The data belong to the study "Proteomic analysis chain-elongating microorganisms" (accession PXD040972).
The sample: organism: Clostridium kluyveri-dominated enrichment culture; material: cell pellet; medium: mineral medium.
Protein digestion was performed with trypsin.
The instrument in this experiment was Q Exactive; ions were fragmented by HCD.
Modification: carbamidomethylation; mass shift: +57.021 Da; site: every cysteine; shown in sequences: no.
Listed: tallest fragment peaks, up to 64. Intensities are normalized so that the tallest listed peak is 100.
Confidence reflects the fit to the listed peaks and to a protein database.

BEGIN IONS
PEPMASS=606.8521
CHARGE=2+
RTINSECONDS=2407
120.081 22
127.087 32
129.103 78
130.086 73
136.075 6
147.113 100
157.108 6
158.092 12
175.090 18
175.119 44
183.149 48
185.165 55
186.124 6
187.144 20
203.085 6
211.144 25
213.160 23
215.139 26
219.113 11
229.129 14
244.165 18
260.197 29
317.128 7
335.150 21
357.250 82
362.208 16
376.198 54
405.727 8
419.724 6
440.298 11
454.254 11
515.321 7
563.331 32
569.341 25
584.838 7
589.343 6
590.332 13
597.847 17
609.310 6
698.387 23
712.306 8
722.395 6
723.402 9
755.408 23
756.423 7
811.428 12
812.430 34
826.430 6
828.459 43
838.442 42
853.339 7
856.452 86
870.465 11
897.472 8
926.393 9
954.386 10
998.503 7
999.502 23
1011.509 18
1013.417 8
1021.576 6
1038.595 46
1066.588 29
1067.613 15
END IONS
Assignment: RLGLEEGTPLK
Chance of being right: 0.99
Competing matches: -
Mods: none
Formula: C53H93N15O17
Precursor mass error: +1.9 ppm
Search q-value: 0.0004
Neutral mass: 1211.690 Da
Ions assigned:
mz,ion
147.113,y1
260.197,y2
357.250,y3
515.321,y5
440.298,b4
569.341,b5
698.387,b6
755.408,b7
856.452,b8
1066.588,b10
129.103,y1-H2O
130.086,y1-NH3
838.442,b8-H2O
419.724,b8-H2O++
828.459,a8
1038.595,a10
597.847,prec-H2O++
183.149,internal-PL-CO
211.144,internal-PL